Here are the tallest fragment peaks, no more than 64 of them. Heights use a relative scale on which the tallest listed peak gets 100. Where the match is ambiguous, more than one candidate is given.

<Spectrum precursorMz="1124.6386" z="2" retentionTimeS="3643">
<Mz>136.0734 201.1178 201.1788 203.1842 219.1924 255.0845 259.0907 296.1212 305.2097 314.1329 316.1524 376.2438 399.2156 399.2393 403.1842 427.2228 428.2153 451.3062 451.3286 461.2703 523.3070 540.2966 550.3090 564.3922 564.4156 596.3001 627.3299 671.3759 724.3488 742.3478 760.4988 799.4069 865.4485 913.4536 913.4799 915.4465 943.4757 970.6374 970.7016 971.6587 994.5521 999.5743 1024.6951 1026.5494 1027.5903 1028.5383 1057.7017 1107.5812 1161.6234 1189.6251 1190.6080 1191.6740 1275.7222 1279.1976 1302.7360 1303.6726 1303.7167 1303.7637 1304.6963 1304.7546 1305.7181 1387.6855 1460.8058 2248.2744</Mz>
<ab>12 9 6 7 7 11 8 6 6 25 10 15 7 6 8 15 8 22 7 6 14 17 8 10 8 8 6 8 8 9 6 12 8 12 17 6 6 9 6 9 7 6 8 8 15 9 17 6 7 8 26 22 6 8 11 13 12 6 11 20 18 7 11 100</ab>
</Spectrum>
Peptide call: [+304.2054]-SSAMSIIDDYLALLK[+304.2054]
Assignment confidence: probable
Close rivals: none
Measured neutral mass: 2247.263 Da
Order not shown by the fragments: S1-A3, M4-I7, D8-Y10, L11-L13, L14-K15
Peak identities: 136.0734 = immonium Y, 461.2703 = b2-H2O, 550.3090 = b3, 564.3922 = y2, 994.5521 = b7, 1387.6855 = b10, 2248.2744 = precursor

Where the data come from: Sampled organism(s): Arachis hypogaea. Sample conditions: run type: fraction series; material: shell; extract: high-pH reversed-phase peptide fraction; itraq channels: mixed treatment conditions. The proteins underwent trypsin digestion. Mass spectrometer used: TripleTOF 5600.